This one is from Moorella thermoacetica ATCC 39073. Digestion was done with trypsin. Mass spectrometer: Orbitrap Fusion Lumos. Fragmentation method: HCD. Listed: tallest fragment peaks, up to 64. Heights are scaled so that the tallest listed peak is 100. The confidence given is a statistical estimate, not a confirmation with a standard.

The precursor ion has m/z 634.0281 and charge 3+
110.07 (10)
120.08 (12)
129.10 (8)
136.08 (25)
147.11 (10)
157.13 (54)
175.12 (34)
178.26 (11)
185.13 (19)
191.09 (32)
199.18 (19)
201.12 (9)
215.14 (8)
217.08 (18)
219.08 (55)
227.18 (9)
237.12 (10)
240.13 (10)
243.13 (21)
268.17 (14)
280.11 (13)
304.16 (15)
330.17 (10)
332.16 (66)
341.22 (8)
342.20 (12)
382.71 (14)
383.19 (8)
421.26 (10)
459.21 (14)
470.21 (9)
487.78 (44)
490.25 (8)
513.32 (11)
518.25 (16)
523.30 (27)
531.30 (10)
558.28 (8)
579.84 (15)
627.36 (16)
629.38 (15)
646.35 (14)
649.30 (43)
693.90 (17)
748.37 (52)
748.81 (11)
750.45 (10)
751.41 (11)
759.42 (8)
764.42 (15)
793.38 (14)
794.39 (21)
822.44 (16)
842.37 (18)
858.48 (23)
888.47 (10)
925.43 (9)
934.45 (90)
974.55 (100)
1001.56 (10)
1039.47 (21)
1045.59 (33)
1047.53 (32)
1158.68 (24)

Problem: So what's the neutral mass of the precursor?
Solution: First m/z − 1.00728, then × 3: 1899.062 Da.

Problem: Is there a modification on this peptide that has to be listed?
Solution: No, nothing to report.

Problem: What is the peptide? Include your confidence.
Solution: AISELEVLAPLHNGPALR, probability 99%

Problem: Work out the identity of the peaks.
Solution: 110.07: immonium H, 157.13: a2, 175.12: y1, 185.13: b2, 330.17: internal ISE, 342.20: internal LEV, 382.71: y7^2, 383.19: b4-18, 459.21: internal SELE, 487.78: y9^2, 513.32: y5, 523.30: y10^2, 579.84: y11^2, 627.36: y6, 629.38: y12^2, 693.90: y13^2, 764.42: y7, 858.48: y16^2, 974.55: y9, 1045.59: y10, 1158.68: y11
Likely interfering peptide: M(+15.99)ALWVMEVDR, 2+, precursor 633.31. Ions: 219.08: b2, 332.16: b3, 518.25: y4, 649.30: y5, 748.37: y6, 934.45: y7, 1047.53: y8